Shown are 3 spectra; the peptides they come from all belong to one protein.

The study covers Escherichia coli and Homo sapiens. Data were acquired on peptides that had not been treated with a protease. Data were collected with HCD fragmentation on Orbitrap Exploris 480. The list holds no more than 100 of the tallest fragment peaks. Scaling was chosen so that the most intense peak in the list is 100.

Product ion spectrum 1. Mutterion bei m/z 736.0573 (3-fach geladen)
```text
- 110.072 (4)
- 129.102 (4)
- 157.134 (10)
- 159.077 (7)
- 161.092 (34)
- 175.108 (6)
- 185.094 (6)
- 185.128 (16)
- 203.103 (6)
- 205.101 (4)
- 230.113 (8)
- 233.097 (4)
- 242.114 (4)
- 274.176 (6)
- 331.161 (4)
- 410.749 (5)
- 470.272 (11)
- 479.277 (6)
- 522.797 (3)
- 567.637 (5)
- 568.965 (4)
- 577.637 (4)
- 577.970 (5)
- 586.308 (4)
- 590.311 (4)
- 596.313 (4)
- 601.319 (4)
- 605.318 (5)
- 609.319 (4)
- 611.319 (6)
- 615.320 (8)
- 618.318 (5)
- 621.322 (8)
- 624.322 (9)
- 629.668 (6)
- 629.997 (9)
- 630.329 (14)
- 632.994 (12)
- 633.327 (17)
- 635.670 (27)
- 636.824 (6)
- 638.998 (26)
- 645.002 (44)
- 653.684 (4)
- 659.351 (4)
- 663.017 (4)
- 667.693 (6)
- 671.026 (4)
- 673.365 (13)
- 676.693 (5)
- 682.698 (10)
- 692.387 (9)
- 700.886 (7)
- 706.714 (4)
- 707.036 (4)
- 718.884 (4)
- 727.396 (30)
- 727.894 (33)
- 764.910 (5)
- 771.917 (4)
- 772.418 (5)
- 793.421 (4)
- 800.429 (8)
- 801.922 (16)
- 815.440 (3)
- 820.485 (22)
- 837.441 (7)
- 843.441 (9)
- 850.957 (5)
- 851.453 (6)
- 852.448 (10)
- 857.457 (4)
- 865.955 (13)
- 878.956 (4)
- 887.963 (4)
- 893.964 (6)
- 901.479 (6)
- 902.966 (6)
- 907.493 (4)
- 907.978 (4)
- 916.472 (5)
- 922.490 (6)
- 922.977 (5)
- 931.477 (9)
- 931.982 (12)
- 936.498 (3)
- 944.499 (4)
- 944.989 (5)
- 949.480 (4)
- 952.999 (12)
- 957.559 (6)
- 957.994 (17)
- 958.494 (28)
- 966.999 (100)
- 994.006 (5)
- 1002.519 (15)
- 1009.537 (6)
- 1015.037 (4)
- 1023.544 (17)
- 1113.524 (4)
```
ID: RLKMYKHSNNKAMTTGAIAA - confident
Interpreted peaks:
| m/z | ion |
|---|---|
| 110.072 | imm H |
| 157.134 | AI-CO internal |
| 159.077 | TG internal |
| 161.092 | y2 |
| 175.108 | TT-CO internal |
| 185.094 | TT-H2O internal |
| 185.128 | AI internal |
| 203.103 | TT internal |
| 205.101 | MT-CO internal |
| 230.113 | TGA internal |
| 233.097 | MT internal |
| 274.176 | y3 |
| 331.161 | TTGA internal |
| 410.749 | b6^2 |
| 470.272 | b7-H2O^2 |
| 479.277 | b7^2 |
| 522.797 | b8^2 |
| 586.308 | y7-H2O |
| 636.824 | b10^2 |
| 692.387 | b5 |
| 700.886 | b11^2 |
| 727.396 | b12-H2O^2 |
| 727.894 | b12-NH3^2 |
| 793.421 | b13-NH3^2 |
| 801.922 | b13^2 |
| 820.485 | b6 |
| 843.441 | b14-H2O^2 |
| 852.448 | b14^2 |
| 893.964 | b15-H2O^2 |
| 902.966 | b15^2 |
| 922.490 | b16-H2O^2 |
| 922.977 | b16-NH3^2 |
| 931.477 | b16^2 |
| 931.982 | b16^2 iso1 |
| 957.559 | b7 |
| 957.994 | b17-H2O^2 |
| 958.494 | b17-NH3^2 |
| 966.999 | b17^2 |
| 1015.037 | b18-NH3^2 |
| 1023.544 | b18^2 |

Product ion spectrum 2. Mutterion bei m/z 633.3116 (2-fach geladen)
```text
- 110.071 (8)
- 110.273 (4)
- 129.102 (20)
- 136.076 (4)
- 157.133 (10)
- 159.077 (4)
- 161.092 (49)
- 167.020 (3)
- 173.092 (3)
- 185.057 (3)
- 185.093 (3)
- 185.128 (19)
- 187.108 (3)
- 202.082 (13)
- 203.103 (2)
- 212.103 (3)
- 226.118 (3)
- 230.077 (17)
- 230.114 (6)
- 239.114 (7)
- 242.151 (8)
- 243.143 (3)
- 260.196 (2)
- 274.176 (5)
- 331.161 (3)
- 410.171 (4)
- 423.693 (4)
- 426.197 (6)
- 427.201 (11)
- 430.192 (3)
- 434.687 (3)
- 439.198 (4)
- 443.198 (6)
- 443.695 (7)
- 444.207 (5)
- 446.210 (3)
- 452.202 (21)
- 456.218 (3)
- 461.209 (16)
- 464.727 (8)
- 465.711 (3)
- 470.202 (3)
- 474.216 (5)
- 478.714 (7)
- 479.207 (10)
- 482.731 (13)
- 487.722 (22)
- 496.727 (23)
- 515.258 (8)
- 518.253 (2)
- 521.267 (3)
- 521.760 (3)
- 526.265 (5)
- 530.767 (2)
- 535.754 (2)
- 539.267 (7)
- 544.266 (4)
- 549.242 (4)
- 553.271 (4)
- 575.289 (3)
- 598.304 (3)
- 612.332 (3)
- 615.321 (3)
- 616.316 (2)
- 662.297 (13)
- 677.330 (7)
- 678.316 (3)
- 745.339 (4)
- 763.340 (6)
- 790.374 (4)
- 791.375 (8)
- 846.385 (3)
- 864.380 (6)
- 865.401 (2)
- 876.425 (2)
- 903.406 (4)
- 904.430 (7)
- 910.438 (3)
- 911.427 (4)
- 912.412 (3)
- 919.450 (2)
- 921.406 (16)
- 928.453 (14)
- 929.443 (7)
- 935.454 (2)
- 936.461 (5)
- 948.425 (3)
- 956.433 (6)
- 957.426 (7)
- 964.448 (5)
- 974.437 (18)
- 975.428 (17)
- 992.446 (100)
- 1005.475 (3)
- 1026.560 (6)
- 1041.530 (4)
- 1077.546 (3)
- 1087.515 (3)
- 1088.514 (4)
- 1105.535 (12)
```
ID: SNNKAM(+15.99)TTGAIAA - confident
Interpreted peaks:
| m/z | ion |
|---|---|
| 157.133 | AI-CO internal |
| 159.077 | TG internal |
| 161.092 | y2 |
| 185.057 | b2-NH3 |
| 185.093 | TT-H2O internal |
| 185.128 | AI internal |
| 202.082 | b2 |
| 203.103 | TT internal |
| 212.103 | TGA-H2O internal |
| 230.114 | TGA internal |
| 242.151 | GAI internal |
| 243.143 | NK internal |
| 274.176 | y3 |
| 331.161 | TTGA internal |
| 423.693 | b8-H2O^2 |
| 452.202 | b9-H2O^2 |
| 461.209 | b9^2 |
| 487.722 | b10-H2O^2 |
| 496.727 | b10^2 |
| 515.258 | b5 |
| 544.266 | b11-H2O^2 |
| 553.271 | b11^2 |
| 662.297 | b6 |
| 763.340 | b7 |
| 846.385 | b8-H2O |
| 864.380 | b8 |
| 903.406 | b9-H2O |
| 921.406 | b9 |
| 928.453 | b10-CH4SO |
| 964.448 | a10 |
| 974.437 | b10-H2O |
| 975.428 | b10-NH3 |
| 992.446 | b10 |
| 1041.530 | b11-CH4SO |
| 1087.515 | b11-H2O |
| 1088.514 | b11-NH3 |
| 1105.535 | b11 |

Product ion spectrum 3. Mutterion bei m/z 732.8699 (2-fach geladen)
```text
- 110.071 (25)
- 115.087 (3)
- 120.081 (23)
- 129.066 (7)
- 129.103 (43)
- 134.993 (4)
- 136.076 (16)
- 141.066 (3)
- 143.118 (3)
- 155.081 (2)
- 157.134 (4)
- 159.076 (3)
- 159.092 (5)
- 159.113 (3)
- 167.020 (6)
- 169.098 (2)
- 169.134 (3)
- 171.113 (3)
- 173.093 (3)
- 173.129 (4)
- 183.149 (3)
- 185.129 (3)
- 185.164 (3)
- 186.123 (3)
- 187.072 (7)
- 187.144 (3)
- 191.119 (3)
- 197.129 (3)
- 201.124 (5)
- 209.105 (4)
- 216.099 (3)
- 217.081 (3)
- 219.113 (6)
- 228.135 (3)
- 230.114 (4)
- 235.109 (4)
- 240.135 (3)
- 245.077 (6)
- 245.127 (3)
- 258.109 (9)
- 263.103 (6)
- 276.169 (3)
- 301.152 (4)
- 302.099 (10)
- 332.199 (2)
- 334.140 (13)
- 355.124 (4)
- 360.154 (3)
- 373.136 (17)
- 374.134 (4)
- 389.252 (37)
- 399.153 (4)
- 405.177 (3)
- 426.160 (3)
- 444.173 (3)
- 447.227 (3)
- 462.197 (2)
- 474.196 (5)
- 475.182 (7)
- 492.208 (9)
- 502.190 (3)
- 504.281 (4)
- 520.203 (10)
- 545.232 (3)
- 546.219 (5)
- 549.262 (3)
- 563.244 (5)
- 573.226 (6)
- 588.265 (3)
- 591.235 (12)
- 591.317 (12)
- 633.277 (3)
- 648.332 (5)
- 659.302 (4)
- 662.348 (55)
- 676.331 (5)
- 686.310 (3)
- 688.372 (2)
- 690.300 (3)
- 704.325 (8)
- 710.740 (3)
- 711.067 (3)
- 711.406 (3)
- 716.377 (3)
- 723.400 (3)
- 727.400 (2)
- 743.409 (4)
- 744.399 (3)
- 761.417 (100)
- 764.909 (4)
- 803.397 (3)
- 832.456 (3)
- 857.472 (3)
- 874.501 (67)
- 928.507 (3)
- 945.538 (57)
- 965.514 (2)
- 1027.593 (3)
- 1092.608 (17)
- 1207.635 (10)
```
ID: AGEDFAIVASDTRL - confident
Interpreted peaks:
| m/z | ion |
|---|---|
| 120.081 | imm F |
| 129.066 | b2 |
| 141.066 | AS-H2O internal |
| 143.118 | VA-CO internal |
| 157.134 | AI-CO internal |
| 159.076 | AS internal |
| 171.113 | VA internal |
| 185.129 | AI internal |
| 187.072 | GE internal |
| 191.119 | FA-CO internal |
| 217.081 | DT internal |
| 219.113 | FA internal |
| 230.114 | a3 |
| 235.109 | DF-CO internal |
| 245.077 | ED internal |
| 258.109 | b3 |
| 263.103 | DF internal |
| 302.099 | GED internal |
| 332.199 | FAI internal |
| 334.140 | DFA internal |
| 355.124 | b4-H2O |
| 373.136 | b4 |
| 389.252 | y3 |
| 447.227 | DFAI internal |
| 492.208 | a5 |
| 502.190 | b5-H2O |
| 504.281 | y4 |
| 520.203 | b5 |
| 573.226 | b6-H2O |
| 591.317 | y5 |
| 662.348 | y6 |
| 676.331 | a7 |
| 686.310 | b7-H2O |
| 704.325 | b7 |
| 743.409 | y7-H2O |
| 761.417 | y7 |
| 803.397 | b8 |
| 857.472 | y8-NH3 |
| 874.501 | y8 |
| 928.507 | y9-NH3 |
| 945.538 | y9 |
| 1092.608 | y10 |
| 1207.635 | y11 |

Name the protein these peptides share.
Proteasome subunit beta type-1 (PSMB1, P20618, Homo sapiens).

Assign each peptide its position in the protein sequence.
AGEDFAIVASDTRL (44-57), RLKMYKHSNNKAMTTGAIAA (99-118), SNNKAMTTGAIAA (106-118).

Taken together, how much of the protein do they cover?
Sequence coverage: 34/241 residues, 14%.